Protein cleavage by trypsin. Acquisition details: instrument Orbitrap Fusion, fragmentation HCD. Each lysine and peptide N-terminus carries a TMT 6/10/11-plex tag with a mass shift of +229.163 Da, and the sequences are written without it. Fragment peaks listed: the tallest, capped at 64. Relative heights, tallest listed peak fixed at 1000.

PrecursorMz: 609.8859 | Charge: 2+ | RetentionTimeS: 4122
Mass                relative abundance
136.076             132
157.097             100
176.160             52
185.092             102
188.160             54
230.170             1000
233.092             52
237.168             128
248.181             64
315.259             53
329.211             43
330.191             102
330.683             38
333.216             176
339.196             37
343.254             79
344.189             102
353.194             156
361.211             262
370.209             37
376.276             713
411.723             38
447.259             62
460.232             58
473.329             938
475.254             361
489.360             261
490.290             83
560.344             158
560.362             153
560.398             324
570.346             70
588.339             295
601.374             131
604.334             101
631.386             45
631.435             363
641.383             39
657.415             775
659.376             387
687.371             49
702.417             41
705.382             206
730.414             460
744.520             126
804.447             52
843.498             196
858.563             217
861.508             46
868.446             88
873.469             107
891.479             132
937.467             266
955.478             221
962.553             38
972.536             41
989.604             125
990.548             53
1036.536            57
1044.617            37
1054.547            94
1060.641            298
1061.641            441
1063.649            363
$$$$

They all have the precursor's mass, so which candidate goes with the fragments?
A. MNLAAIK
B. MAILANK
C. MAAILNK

MNLAAIK, candidate A. Matched b and y ion counts: 12 for A, 4 for B and 4 for C.

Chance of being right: 0.99
Ion assignments: 230.170 -> cleaved tag, 333.216 -> a1, 361.211 -> b1, 370.209 -> int(NLAA), 376.276 -> y1, 447.259 -> a2, 475.254 -> b2, 489.360 -> y2, 560.344 -> a3, 560.398 -> y3, 588.339 -> b3, 601.374 -> p-NH3++, 631.435 -> y4, 659.376 -> b4, 702.417 -> a5, 730.414 -> b5, 744.520 -> y5, 843.498 -> b6, 858.563 -> y6